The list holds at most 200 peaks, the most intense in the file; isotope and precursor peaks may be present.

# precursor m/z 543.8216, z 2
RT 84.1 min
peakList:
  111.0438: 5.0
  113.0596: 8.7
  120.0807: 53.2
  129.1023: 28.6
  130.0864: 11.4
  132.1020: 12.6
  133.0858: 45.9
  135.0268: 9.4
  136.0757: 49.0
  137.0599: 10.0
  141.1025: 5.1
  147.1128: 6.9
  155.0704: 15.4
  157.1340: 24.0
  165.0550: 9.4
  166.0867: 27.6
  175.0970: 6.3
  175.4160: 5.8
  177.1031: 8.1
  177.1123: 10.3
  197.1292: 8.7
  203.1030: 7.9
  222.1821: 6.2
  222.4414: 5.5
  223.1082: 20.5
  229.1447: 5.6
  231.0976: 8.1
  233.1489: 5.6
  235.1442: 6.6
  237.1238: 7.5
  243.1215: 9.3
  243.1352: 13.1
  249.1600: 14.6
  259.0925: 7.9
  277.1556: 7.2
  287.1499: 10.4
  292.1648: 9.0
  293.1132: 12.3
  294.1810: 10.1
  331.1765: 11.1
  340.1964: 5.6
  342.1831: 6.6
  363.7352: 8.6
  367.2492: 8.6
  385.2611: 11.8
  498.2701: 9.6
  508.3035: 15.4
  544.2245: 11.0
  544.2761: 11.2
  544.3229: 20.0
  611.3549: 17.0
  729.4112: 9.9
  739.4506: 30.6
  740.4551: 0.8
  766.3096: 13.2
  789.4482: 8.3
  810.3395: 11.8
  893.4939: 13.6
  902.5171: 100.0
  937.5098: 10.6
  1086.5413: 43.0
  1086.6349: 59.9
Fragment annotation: y1 +K 147.1128; y2 +F 294.1810; y4 +GF 498.2701; y5 +L 611.3549; y6 +K 739.4506; y7 +Y 902.5171; y8(2+) +L 508.3035; y1-H2O 129.1023; y1-NH3 130.0864; y2-NH3 277.1556; a2 157.1340; p 1086.6349; immonium F 120.0807; immonium Y 136.0757; y6+i 740.4551
Ranking:
#1 ALYKLGFFK [confident]
Molecular formula: C56H83N11O11; Precursor mass error: +1.2 ppm; Explained intensity: 44%; Bond coverage: 7 of 8; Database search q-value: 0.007; Protein match: Integrin alpha-M (ITGAM, P11215); Species: Homo sapiens; Neutral mass: 1085.629 Da; Order taken from the database: G6-F7

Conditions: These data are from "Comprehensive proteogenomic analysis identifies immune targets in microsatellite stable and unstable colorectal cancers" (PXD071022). This sample is of Homo sapiens origin. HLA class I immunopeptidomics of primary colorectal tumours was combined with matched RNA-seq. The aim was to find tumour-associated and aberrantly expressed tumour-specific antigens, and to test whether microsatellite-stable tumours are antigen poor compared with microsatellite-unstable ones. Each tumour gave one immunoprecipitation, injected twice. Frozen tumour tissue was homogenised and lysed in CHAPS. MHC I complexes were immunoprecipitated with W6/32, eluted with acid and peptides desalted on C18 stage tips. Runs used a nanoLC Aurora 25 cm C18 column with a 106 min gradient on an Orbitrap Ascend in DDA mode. The sample: material: primary tumor tissue (sigmoid colon); clinical group: colon adenocarcinoma; extract: HLA class I peptides (W6/32 immunoprecipitation). Protease digestion: not performed. Note that the instrument was Orbitrap Ascend.